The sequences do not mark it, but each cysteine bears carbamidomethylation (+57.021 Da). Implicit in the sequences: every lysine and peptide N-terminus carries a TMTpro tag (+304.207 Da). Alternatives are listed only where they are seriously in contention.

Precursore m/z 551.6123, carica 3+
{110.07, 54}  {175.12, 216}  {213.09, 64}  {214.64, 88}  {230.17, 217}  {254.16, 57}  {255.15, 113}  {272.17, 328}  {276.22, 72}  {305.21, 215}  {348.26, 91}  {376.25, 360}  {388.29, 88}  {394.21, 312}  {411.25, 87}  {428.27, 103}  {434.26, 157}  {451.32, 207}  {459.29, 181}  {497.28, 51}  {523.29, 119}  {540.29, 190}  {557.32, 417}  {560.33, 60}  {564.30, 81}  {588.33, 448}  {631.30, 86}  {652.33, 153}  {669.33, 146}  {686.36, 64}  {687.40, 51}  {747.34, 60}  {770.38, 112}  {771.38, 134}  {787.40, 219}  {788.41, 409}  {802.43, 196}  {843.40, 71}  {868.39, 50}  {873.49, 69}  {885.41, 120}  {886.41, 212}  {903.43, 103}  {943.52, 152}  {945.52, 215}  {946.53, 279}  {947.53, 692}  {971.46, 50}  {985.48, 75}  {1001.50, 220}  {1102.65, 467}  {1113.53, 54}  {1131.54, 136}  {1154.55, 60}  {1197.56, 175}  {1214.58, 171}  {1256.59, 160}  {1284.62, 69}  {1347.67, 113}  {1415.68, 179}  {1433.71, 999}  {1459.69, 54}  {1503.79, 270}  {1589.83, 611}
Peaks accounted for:
175.12 y1
214.64 y3++
254.16 y2-H2O
255.15 y2-NH3
272.17 y2
305.21 intact tag
348.26 a1
376.25 b1
394.21 y6++
411.25 y3-NH3
428.27 y3
459.29 b2-CH4SO
523.29 b2
540.29 y4-NH3
557.32 y4
588.33 b3-CH4SO
652.33 b3
669.33 y5-NH3
686.36 y5
687.40 b4-CH4SO
770.38 y6-NH3
787.40 y6
802.43 b5-CH4SO
885.41 y7-NH3
1001.50 y8
Sequence: AM(ox)EVDTEERPR (confident, 99%)
Modifications: oxidation on M2
Calculated monoisotopic mass: 1651.8160 Da
Error: -0.6 ppm
Cleavages seen: 9 of 10
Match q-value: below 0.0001
Neutral mass: 1651.815 Da

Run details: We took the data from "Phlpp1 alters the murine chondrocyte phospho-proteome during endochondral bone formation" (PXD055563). Sample source (organism): Mus musculus. Experimental condition: material: chondrocytes; extract: total protein (unenriched); fraction: 06. Digest: trypsin. Acquired on Orbitrap Fusion Lumos.